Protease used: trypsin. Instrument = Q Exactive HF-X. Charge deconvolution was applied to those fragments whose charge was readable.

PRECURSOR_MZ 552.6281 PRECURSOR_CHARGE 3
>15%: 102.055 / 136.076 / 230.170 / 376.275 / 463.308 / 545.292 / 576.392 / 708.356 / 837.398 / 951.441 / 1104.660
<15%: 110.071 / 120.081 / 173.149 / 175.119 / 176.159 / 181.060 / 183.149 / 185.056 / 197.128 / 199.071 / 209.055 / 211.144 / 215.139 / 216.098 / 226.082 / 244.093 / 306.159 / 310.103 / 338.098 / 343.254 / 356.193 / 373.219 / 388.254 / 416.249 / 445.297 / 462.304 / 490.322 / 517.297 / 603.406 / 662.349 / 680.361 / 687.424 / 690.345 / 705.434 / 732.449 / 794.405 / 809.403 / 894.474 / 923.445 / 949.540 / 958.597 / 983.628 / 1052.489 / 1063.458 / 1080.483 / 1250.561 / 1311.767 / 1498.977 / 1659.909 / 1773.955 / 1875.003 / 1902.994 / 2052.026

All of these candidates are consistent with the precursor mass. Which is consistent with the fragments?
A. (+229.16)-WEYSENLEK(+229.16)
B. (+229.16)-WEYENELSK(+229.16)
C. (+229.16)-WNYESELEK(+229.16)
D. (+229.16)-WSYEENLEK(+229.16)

(B)

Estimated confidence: high, 99%
Assignments:
m/z 102.055: imm. E
m/z 136.076: imm. Y
m/z 216.098: internal EN-CO
m/z 226.082: internal EN-H2O
m/z 230.170: cleaved tag
m/z 244.093: internal EN
m/z 376.275: y1
m/z 388.254: a1
m/z 416.249: b1
m/z 445.297: y2-H2O
m/z 463.308: y2
m/z 517.297: a2
m/z 545.292: b2
m/z 576.392: y3
m/z 680.361: a3
m/z 687.424: y4-H2O
m/z 690.345: b3-H2O
m/z 705.434: y4
m/z 708.356: b3
m/z 809.403: a4
m/z 837.398: b4
m/z 923.445: a5
m/z 951.441: b5
m/z 1052.489: a6
m/z 1063.458: b6-NH3
m/z 1080.483: b6